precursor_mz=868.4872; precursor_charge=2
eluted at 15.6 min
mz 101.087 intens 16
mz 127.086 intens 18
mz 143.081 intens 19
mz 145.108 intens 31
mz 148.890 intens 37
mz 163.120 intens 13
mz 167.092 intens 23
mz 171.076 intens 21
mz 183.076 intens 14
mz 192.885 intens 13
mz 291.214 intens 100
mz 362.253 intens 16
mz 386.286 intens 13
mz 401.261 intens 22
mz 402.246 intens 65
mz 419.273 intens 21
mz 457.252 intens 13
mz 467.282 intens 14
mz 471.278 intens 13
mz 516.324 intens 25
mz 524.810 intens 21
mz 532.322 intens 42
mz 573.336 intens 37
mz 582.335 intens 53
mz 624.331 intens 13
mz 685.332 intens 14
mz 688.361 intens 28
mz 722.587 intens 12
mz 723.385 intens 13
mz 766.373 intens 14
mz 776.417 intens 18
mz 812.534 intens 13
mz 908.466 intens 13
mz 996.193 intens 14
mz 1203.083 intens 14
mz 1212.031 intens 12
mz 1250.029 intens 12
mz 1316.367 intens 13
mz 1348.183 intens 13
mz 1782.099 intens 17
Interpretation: [+144.1021]-ITVDDK[+144.1021]H[+57.0215]YQK[+144.1021]
Estimated probability: 0.75
Other possibilities: none of these (confidence 0.25)
Assignments:
291.214,y1
419.273,y2
582.335,y3
776.417,y4
524.810,y5++
573.336,b4
688.361,b5
723.385,b9++
401.261,y2-H2O
402.246,y2-NH3
145.108,intact tag

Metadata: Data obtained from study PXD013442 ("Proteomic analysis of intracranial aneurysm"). The specimen is from Homo sapiens. Recorded for this sample: material: brain vessel tissue; groups in itraq mix: control and three intracranial aneurysm subgroups (pooled). Proteolytic enzyme: trypsin. MS instrument: LTQ Orbitrap | fragmentation: HCD.